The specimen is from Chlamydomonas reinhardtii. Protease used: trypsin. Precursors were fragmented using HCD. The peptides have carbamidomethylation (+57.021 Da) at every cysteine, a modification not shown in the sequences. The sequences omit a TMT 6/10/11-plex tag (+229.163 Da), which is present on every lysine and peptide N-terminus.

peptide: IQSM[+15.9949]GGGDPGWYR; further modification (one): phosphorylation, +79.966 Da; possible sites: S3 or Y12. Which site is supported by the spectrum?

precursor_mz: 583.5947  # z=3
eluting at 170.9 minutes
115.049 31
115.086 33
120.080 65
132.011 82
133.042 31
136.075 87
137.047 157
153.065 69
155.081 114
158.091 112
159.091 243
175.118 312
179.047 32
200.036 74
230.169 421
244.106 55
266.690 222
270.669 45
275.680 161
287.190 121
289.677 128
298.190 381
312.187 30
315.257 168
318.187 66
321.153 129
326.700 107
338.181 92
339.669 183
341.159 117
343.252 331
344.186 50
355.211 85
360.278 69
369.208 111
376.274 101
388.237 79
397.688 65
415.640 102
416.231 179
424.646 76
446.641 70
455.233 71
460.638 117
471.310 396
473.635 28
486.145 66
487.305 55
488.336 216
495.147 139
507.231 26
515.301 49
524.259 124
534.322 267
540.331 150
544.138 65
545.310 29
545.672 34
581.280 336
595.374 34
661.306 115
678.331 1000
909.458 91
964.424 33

Agreement with y5 2+ at 339.669, y4 at 581.280 and y5 at 678.331 is found for S3 but not for Y12. The residue carrying it is S3: IQS[+79.9663]M[+15.9949]GGGDPGWYR.

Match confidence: firm, 99%
Peak assignments:
678.331: y5
230.169: tag ion
471.310: b2
581.280: y4
343.252: b1
175.118: y1
159.091: imm. W
339.669: y5 2+
315.257: a1
540.331: b3-H3PO4
321.153: y2-NH3
524.259: y3
341.159: internal PGW
661.306: y5-NH3
155.081: internal PG
158.091: y1-NH3
338.181: y2
136.075: imm. Y
244.106: internal GW
964.424: y9
115.049: internal GG
507.231: y3-NH3